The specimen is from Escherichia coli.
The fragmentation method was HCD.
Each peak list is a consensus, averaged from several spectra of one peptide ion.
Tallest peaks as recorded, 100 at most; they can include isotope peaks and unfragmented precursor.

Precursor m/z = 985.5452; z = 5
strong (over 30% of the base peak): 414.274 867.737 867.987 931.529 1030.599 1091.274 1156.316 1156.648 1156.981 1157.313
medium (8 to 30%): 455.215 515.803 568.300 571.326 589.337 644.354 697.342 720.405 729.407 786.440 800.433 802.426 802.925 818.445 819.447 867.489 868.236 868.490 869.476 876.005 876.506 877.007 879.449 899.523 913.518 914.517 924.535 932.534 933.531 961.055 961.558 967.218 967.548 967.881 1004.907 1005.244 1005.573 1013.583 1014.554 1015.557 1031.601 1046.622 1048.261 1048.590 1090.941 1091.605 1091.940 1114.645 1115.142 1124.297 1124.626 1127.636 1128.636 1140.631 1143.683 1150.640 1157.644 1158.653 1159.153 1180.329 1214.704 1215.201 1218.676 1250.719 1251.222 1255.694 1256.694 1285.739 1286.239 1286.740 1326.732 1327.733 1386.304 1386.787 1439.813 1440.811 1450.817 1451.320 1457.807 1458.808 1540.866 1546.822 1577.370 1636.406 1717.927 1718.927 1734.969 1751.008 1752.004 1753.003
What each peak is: 414.274: y4, 786.440: y7 +KED, 899.523: y8 +I, 1014.554: y9 +D, 1127.636: y10 +L, 1255.694: y11 +Q, 1326.732: y12 +A, 1439.813: y13 +L, 1540.866: y14 +T, 1751.008: y16 +PI, 876.005: y16^2, 961.055: y18^2 +GL, 1114.645: y21^2 +HAV, 1214.704: y23^2 +LS, 1285.739: y25^2 +AA, 967.218: y28^3 +ETV, 1004.907: y29^3 +I, 1090.941: y31^3 +EE, 1156.316: y33^3 +PV, 589.337: b6, 818.445: b8 +TQ, 931.529: b9 +L, 1030.599: b10 +V, 1143.683: b11 +L, 1457.807: b14 +ENA, 867.489: y16-NH3^2, 571.326: b6-H2O, 800.433: b8-H2O, 913.518: b9-H2O, 455.215: internal-PVEE, 568.300: internal-PVEEI, 697.342: internal-PVEEIE, 819.447: b8 13C, 867.987: y16-NH3^2 13C, 868.490: y16-NH3^2 13C2, 876.506: y16^2 13C, 877.007: y16^2 13C2, 914.517: b9-H2O 13C, 932.534: b9 13C, 933.531: b9 13C2, 961.558: y18^2 13C, 967.548: y28^3 13C, 967.881: y28^3 13C2, 1005.244: y29^3 13C, 1005.573: y29^3 13C2, 1015.557: y9 13C, 1031.601: b10 13C, 1091.274: y31^3 13C, 1091.605: y31^3 13C2, 1091.940: y31^3 13C3, 1115.142: y21^2 13C, 1128.636: y10 13C, 1156.648: y33^3 13C, 1156.981: y33^3 13C2, 1157.313: y33^3 13C3, 1215.201: y23^2 13C, 1256.694: y11 13C, 1286.239: y25^2 13C, 1286.740: y25^2 13C2, 1327.733: y12 13C, 1440.811: y13 13C, 1458.808: b14 13C, 1752.004: y16 13C, 1753.003: y16 13C2
Likeliest peptide: VAFGTLTQLVLENAPVEEIETVAALSHAVGLPITLAQLDIKEDVPAK (firm, 99%)
Mods: none; Elemental formula: C223H368N54O70; Theoretical neutral mass: 4922.6896 Da; Source protein: Glycerol dehydrogenase (gldA, P0A9S5); Location: 275-321; Taxon: Escherichia coli